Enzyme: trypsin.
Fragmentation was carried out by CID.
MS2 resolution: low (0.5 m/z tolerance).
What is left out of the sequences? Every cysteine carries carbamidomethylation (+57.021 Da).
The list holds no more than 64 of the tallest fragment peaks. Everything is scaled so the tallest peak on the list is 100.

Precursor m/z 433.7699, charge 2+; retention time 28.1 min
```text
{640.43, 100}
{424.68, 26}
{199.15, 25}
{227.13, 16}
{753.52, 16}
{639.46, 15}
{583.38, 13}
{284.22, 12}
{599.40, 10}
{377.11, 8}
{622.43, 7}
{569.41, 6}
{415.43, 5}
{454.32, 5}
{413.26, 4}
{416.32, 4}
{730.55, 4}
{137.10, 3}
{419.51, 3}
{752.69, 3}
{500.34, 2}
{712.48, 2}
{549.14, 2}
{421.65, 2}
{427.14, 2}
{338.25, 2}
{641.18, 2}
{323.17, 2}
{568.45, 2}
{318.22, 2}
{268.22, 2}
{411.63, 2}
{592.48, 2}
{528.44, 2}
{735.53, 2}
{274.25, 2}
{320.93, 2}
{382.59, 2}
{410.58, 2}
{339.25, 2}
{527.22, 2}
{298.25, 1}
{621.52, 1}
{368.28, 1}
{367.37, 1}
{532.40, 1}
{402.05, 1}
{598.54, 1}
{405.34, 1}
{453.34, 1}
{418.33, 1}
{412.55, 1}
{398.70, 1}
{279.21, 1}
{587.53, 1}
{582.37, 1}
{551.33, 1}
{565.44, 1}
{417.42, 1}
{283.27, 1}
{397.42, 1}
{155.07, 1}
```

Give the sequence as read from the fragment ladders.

The neutral mass of the precursor (m/z 433.7699, 2+) is 865.525 Da.

With water plus a proton (19.018) as the starting point, the y ladder from the C-terminus reads:
y2 318.22: +299.20 = a gap consistent with L/I + W
y? 454.32: +136.10 = an open gap
y? 569.41: +115.09 = D
y? 640.43: +71.02 = A
y? 753.52: +113.09 = L/I
End of the y ladder to MH+: 113.01 = L/I

Reading from the N-terminal end, the b series starts at a proton (1.007):
b2 227.13: +226.12 = a gap consistent with E + P, or L/I + L/I
b? 413.26: +186.13 = a gap consistent with W, or A + D, or E + G, or S + V
b? 712.48: +299.22 = a gap consistent with L/I + W
What is left from the last b ion to MH+ less water: 136.04 = an open gap

Across the two ladders, b 712.48 to the complement of y 318.22: 163.16 = Y

Putting the steps together: LLAD[gap 136.10]Y[gap 136.04]. This is not a full sequence. Mass does not tell L from I, so L stands for either.

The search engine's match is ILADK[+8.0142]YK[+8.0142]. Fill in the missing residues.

136.10 Da is K[+8.0142], whose residues add up to 136.109.
136.04 Da is K[+8.0142], whose residues add up to 136.109.
The peptide's calculated mass is 865.524 Da.

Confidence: confident, 99%
Peaks accounted for:
y2+	318.22
y3+	454.32
y4+	569.41
y5+	640.43
y6+	753.52
b2+	227.13
b4+	413.26
b6+	712.48
y1-H2O+	137.10
y5-H2O+	622.43
a2+	199.15
precursor-H2O++	424.68